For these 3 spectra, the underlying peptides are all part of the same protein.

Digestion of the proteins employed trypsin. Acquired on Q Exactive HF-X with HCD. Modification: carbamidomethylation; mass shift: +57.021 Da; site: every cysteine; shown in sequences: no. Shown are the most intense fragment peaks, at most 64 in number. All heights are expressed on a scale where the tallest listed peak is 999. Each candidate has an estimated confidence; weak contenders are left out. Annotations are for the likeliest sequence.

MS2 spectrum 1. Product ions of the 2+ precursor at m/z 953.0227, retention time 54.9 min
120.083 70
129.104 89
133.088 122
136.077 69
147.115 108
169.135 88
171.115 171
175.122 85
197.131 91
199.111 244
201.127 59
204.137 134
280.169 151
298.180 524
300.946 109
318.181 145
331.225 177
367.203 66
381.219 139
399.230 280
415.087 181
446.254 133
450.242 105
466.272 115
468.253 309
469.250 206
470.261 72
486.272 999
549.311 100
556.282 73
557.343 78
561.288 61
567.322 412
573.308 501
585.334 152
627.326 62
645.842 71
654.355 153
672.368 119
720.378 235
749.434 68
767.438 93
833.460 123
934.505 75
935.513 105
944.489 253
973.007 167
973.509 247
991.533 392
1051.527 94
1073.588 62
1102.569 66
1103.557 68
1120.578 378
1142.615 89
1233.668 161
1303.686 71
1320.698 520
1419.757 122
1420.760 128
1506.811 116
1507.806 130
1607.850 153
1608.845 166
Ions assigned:
| m/z | ion |
|---|---|
| 486.27 | y5 |
| 298.18 | b3 |
| 1320.70 | y13 |
| 573.31 | y6 |
| 567.32 | b6-H2O |
| 991.53 | y10 |
| 1120.58 | y11 |
| 468.25 | b5-H2O |
| 399.23 | b4 |
| 199.11 | b2 |
| 720.38 | y7 |
| 469.25 | y5-NH3 |
| 171.12 | a2 |
| 1608.85 | y16 13C |
| 1233.67 | y12 |
| 654.36 | b7-H2O |
| 1607.85 | y16 |
| 585.33 | b6 |
| 280.17 | b3-H2O |
| 318.18 | y3 |
| 381.22 | b4-H2O |
| 204.14 | y2 |
| 1507.81 | y15 13C |
| 1420.76 | b14 13C |
| 833.46 | y8 |
| 1419.76 | b14 |
| 672.37 | b7 |
| 1506.81 | y15 |
| 147.12 | y1 |
| 767.44 | b8-H2O |
| 197.13 | internal PV |
| 129.10 | y1-H2O |
| 169.14 | internal PV-CO |
| 934.51 | y9 |
| 556.28 | y6-NH3 |
| 120.08 | Imm-F |
| 1103.56 | y11-NH3 |
| 1102.57 | y11-H2O |
| 201.13 | internal VT |
Interpretation: TPVTSVSIEGTLFSPANGK
Probability: 0.90

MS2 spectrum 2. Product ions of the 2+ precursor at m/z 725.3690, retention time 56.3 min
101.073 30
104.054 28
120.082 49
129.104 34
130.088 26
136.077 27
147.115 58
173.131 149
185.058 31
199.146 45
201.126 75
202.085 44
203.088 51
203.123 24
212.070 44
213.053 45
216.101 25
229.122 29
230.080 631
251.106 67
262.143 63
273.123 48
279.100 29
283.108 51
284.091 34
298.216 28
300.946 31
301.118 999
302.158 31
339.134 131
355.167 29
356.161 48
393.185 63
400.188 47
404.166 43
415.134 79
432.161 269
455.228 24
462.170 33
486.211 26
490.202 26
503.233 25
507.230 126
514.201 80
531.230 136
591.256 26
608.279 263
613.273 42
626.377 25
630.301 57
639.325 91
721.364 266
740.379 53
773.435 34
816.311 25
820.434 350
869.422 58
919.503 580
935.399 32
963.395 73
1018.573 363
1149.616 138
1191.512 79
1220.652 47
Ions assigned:
| m/z | ion |
|---|---|
| 301.12 | b3 |
| 230.08 | b2 |
| 919.50 | y8 |
| 1018.57 | y9 |
| 820.43 | y7 |
| 432.16 | b4 |
| 721.36 | y6 |
| 608.28 | y5 |
| 1149.62 | y10 |
| 531.23 | b5 |
| 507.23 | y4 |
| 514.20 | b5-NH3 |
| 415.13 | b4-NH3 |
| 393.19 | y3 |
| 262.14 | y2 |
| 147.12 | y1 |
| 630.30 | b6 |
| 283.11 | b3-H2O |
| 203.09 | internal AM |
| 273.12 | a3 |
| 1220.65 | y11 |
| 213.05 | b2-NH3 |
| 199.15 | internal VV |
| 202.09 | a2 |
| 212.07 | b2-H2O |
| 404.17 | a4 |
| 613.27 | b6-NH3 |
| 129.10 | y1-H2O |
| 284.09 | b3-NH3 |
| 462.17 | internal TNMD |
| 302.16 | internal AMV |
| 298.22 | internal VVV |
| 104.05 | Imm-M |
| 130.09 | y1-NH3 |
| 490.20 | y4-NH3 |
| 591.26 | y5-NH3 |
| 216.10 | internal TN |
| 503.23 | a5 |
Interpretation: DNAMVVVITNMDK
Probability: 0.99

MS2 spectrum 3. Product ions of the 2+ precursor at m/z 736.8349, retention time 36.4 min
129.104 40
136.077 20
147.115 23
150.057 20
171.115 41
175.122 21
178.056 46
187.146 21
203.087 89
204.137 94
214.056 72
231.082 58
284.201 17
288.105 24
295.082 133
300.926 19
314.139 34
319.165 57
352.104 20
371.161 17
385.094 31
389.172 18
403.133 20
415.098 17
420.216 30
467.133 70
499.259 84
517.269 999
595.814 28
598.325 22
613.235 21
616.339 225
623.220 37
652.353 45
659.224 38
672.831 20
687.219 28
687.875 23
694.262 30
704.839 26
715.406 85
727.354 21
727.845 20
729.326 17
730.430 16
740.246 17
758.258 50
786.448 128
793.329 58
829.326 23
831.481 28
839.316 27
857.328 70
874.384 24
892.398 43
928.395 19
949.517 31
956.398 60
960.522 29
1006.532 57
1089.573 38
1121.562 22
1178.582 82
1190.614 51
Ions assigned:
| m/z | ion |
|---|---|
| 517.27 | y5 |
| 616.34 | y6 |
| 295.08 | b2 |
| 786.45 | y8 |
| 204.14 | y2 |
| 715.41 | y7 |
| 499.26 | y5-H2O |
| 1178.58 | y12 |
| 467.13 | b4 |
| 857.33 | b8 |
| 956.40 | b9 |
| 231.08 | b2-CH4SO |
| 793.33 | b8-CH4SO |
| 319.17 | y3 |
| 1006.53 | y10 |
| 758.26 | b7 |
| 892.40 | b9-CH4SO |
| 129.10 | y1-H2O |
| 659.22 | a6 |
| 623.22 | b6-CH4SO |
| 314.14 | internal PTD |
| 949.52 | y9 |
| 694.26 | b7-CH4SO |
| 420.22 | y4 |
| 687.22 | b6 |
| 839.32 | b8-H2O |
| 704.84 | prec-CH4SO++ |
| 288.11 | b3-CH4SO |
| 147.12 | y1 |
| 1121.56 | y11 |
| 598.33 | y6-H2O |
| 403.13 | b4-CH4SO |
| 136.08 | Imm-Y |
| 352.10 | b3 |
| 740.25 | b7-H2O |
| 371.16 | internal PTDG |
Interpretation: M(+15.99)M(+15.99)GDGYAVVPTDGK
Probability: 0.99
Likely interfering peptide: VALTEETIEANKR, charge 2, m/z 737.41; its peaks: b2 171.12, y1 175.12, b3 284.20, y6 730.43, y7 831.48, y8 960.52, y9 1089.57, y10 1190.61

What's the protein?
PTS glucose transporter subunit IIA (RAK27_01580, A0AAW9JYC2, Carnobacterium maltaromaticum).

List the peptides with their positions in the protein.
TPVTSVSIEGTLFSPANGK (17-35), MMGDGYAVVPTDGK (51-64), DNAMVVVITNMDK (139-151).

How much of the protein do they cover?
Sequence coverage is 26% (46 of 176 residues).